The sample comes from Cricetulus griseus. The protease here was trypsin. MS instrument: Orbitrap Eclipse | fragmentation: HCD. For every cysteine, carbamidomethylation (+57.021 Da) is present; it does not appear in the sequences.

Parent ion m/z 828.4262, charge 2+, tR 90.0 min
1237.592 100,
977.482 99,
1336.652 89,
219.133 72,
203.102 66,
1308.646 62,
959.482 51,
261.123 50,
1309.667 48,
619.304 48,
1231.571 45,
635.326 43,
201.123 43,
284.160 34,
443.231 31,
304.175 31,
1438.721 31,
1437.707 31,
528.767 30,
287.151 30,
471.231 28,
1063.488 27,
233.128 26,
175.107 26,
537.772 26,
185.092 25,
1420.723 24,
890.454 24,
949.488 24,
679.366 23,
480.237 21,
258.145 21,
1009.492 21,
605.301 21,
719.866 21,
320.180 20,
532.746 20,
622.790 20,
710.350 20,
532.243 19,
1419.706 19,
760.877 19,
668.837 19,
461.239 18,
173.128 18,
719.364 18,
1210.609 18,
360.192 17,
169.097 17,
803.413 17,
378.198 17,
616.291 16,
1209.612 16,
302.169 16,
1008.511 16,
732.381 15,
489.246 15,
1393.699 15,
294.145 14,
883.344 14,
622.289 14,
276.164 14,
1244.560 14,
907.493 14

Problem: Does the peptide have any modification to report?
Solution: Negative.

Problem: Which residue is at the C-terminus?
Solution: Valine, written V.

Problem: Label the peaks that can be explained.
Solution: internal PA (169.097) | internal TT-28 (175.107) | internal PS (185.092) | y_2-18 (201.123) | internal TT (203.102) | y_2 (219.133) | internal PY-28 (233.128) | internal PY (261.123) | b_2-17 (287.151) | y_3-18 (302.169) | b_2 (304.175) | y_3 (320.180) | internal PYV (360.192) | internal PYVT (461.239) | b_4-17 (471.231) | b_9-18^2+ (480.237) | b_9^2+ (489.246) | b_10-18^2+ (528.767) | b_10^2+ (537.772) | b_11^2+ (619.304) | b_5 (635.326) | b_12^2+ (668.837) | y_6 (679.366) | b_13-18^2+ (710.350) | b_13^2+ (719.364) | b_13^2+ isotope (719.866) | b_6 (732.381) | b_14-18^2+ (760.877) | b_7 (803.413) | b_8 (890.454) | a_9 (949.488) | b_9-18 (959.482) | b_9 (977.482) | b_11 (1237.592) | b_12 (1336.652) | b_13-18 (1419.706) | b_13 (1437.707) | b_13 isotope (1438.721)

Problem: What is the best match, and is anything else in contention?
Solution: FRPSFPASSPYVTTV
Probability: 99%
Alternatives: none in contention

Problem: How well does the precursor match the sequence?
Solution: The m/z calculates to 828.4250, so the error is +1.4 ppm.

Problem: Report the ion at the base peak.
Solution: m/z 1237.592 is due to b_11, that is, the first 11 residues (FRPSFPASSPY), charge 1+.